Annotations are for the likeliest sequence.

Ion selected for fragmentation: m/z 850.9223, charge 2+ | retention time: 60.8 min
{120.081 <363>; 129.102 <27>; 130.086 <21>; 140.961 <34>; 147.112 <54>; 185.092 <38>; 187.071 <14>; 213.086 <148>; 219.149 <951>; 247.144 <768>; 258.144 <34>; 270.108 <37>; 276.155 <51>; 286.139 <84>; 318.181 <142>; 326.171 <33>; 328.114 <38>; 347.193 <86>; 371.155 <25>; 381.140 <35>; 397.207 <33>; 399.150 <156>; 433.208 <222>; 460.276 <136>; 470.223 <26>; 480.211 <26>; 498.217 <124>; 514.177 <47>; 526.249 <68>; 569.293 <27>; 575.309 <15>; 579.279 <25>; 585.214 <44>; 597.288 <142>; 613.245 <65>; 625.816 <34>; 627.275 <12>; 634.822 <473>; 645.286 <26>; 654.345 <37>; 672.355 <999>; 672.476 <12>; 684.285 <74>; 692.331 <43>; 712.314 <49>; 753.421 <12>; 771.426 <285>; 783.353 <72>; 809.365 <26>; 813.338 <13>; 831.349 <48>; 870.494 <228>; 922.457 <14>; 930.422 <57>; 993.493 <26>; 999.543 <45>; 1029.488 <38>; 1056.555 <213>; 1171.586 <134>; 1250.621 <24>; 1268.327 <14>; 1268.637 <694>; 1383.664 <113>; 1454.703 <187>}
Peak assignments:
- y1 +K, 147.112
- y2 +E, 276.155
- y3 +A, 347.193
- y4 +L, 460.276
- y5 +D, 575.309
- y6 +P, 672.355
- y7 +V, 771.426
- y8 +V, 870.494
- y9 +E, 999.543
- y10 +G, 1056.555
- y11 +D, 1171.586
- y12 +P, 1268.637
- y12++, 634.822
- y13 +D, 1383.664
- y13++, 692.331
- y14 +A, 1454.703
- b2 +FV, 247.144
- b3 +A, 318.181
- b4 +D, 433.208
- b6 +PD, 645.286
- b8 +GE, 831.349
- b9 +V, 930.422
- b10 +V, 1029.488
- y1-H2O, 129.102
- y1-NH3, 130.086
- y2-H2O, 258.144
- y6-H2O, 654.345
- y7-H2O, 753.421
- y12-H2O, 1250.621
- y12-H2O++, 625.816
- b6-H2O, 627.275
- b8-H2O, 813.338
- a2, 219.149
- DP-CO internal, 185.092
- AD internal, 187.071
- DP internal, 213.086
- PDG internal, 270.108
- VAD internal, 286.139
- PDL internal, 326.171
- DPD internal, 328.114
- PDLA internal, 397.207
- ADPD internal, 399.150
- PDGEV internal, 498.217
- PDLAE internal, 526.249
- PDGEVV internal, 597.288
- imm F, 120.081
Peptide call: FVADPDGEVVPDLAEK
Estimated confidence: firm
Could also be: none
Modified residues: none
Formula: C76H117N17O27
Calculated mass: 1699.8305 Da
Error: -0.3 ppm
Share of listed intensity explained: 92%
Bonds covered: 14 of 15
Source protein: YlxR domain-containing protein (Pden_2593, A1B586)
Species: Paracoccus denitrificans

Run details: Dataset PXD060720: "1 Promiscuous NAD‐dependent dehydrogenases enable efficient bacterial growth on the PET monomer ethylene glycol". The sample was taken from Paracoccus denitrificans SD1. Conditions of this sample: material: cells. The digestion used trypsin. Setup: Orbitrap Exploris 480, HCD.